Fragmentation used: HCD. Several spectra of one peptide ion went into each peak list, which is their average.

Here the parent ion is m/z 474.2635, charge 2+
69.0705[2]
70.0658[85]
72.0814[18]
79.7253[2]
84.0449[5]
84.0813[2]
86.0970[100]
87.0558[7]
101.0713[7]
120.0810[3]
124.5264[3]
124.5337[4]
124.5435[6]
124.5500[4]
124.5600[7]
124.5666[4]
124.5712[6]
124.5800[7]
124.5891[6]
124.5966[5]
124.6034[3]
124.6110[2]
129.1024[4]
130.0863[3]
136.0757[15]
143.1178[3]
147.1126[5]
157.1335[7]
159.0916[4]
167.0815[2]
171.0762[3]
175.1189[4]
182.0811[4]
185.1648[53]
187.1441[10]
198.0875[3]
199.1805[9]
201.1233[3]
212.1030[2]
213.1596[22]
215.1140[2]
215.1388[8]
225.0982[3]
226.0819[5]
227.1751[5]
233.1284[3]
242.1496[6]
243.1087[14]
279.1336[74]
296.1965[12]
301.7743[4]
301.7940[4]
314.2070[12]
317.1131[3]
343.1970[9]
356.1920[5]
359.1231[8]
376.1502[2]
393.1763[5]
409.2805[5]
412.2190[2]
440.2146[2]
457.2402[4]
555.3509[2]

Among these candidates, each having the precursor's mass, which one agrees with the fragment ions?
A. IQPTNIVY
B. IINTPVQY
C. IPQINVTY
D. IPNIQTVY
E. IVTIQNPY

Option: E; peptide: IVTIQNPY.

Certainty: very high
Peak identities: 182.08 = y1 +Y, 279.13 = y2 +P, 393.18 = y3 +N, 213.16 = b2 +IV, 314.21 = b3 +T, 555.35 = b5 +IQ, 376.15 = y3-NH3, 296.20 = b3-H2O, 409.28 = b4-H2O, 185.16 = a2, 187.14 = internal TI-CO, 201.12 = internal VT, 212.10 = internal NP, 215.11 = internal QN-CO, 215.14 = internal TI, 242.15 = internal IQ, 243.11 = internal QN, 343.20 = internal TIQ, 356.19 = internal IQN, 457.24 = internal TIQN, 70.07 = immonium P, 72.08 = immonium V, 84.04 = immonium Q-NH3, 86.10 = immonium L/I, 87.06 = immonium N, 101.07 = immonium Q, 136.08 = immonium Y